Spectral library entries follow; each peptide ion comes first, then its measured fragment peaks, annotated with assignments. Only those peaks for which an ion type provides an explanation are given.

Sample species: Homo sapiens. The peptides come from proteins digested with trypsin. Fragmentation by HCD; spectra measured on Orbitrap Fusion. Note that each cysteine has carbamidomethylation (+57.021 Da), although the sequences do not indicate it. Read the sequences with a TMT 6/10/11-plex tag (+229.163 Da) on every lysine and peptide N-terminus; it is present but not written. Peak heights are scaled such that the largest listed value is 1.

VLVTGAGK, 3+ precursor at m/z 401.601
141.066	0.02 "internal TG-18"
159.076	0.08 "internal TG"
230.170	0.18 "intact tag"
252.671	0.02 "y3(2+)"
301.244	0.10 "a1"
329.238	0.39 "b1"
376.276	0.18 "y1"
414.328	0.06 "a2"
433.297	1.00 "y2"
442.323	1.00 "b2"
504.335	0.20 "y3"
513.397	0.07 "a3"
541.391	0.40 "b3"
561.356	0.32 "y4"
614.445	0.01 "a4"
624.429	0.04 "b4-18"
642.439	0.09 "b4"
644.393	0.01 "y5-18"
662.404	0.07 "y5"
681.451	0.05 "b5-18"
699.461	0.17 "b5"
Assignment confidence: confident

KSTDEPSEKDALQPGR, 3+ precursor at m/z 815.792
175.119	0.25 "y1"
230.170	0.50 "intact tag"
312.166	0.26 "y3-17"
329.193	0.34 "y3"
445.771	0.28 "b4(2+)"
510.292	0.09 "b5(2+)"
557.335	0.19 "y8(2+)"
587.427	0.15 "b1"
641.373	0.99 "y6"
713.897	0.63 "y11(2+)"
714.398	0.76 "y11(2+)+i"
756.400	0.14 "y7"
769.415	0.19 "y12-18(2+)"
778.419	0.68 "y12(2+)"
809.788	0.41 "precursor-18(3+)"
890.535	1.00 "b4"
902.999	0.95 "b10(2+)"
929.976	0.15 "y15(2+)"
938.526	0.13 "b11(2+)"
995.060	0.20 "b12(2+)"
1019.577	0.47 "b5"
1050.582	0.08 "b13-17(2+)"
1059.090	0.58 "b13(2+)"
1426.794	0.12 "y11"
1555.827	0.08 "y12"
1556.831	0.09 "y12+i"
Assignment confidence: confident

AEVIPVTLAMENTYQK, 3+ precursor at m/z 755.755
104.053	0.04 "imm(M)"
136.075	0.09 "imm(Y)"
169.133	0.05 "internal PV-28"
197.128	0.04 "internal PV"
216.097	0.05 "internal NT"
230.170	0.25 "intact tag"
261.090	0.04 "internal ME"
280.165	0.28 "internal PVT-18"
298.176	0.09 "internal PVT"
376.275	0.46 "y1"
430.249	0.07 "b2"
487.308	0.05 "y2-17"
504.334	0.34 "y2"
529.318	0.21 "b3"
642.403	1.00 "b4"
667.398	0.31 "y3"
768.447	0.17 "y4"
838.524	0.22 "b6"
864.482	0.05 "y5-18"
865.463	0.11 "y5-17"
882.490	0.20 "y5"
921.561	0.27 "b7-18"
939.572	0.27 "b7"
993.520	0.05 "y6-18"
994.505	0.09 "y6-17"
1011.530	0.13 "y6"
1052.654	0.07 "b8"
1123.693	0.15 "b9"
1125.545	0.06 "y7-17"
1142.573	0.12 "y7"
1213.608	0.06 "y8"
Assignment confidence: confident

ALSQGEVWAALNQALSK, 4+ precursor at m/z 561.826
101.070	0.07 "imm(Q)"
102.055	0.22 "imm(E)"
159.091	0.36 "imm(W)"
230.170	0.22 "intact tag"
329.160	0.08 "internal WAA"
376.275	0.51 "y1"
414.291	0.12 "b2"
463.308	1.00 "y2"
501.324	0.11 "b3"
576.392	0.57 "y3"
629.379	0.16 "b4"
647.430	0.26 "y4"
686.405	0.26 "b5"
775.486	0.09 "y5"
815.446	0.69 "b6"
886.516	0.08 "a7"
889.532	0.10 "y6"
914.516	0.46 "b7"
Assignment confidence: confident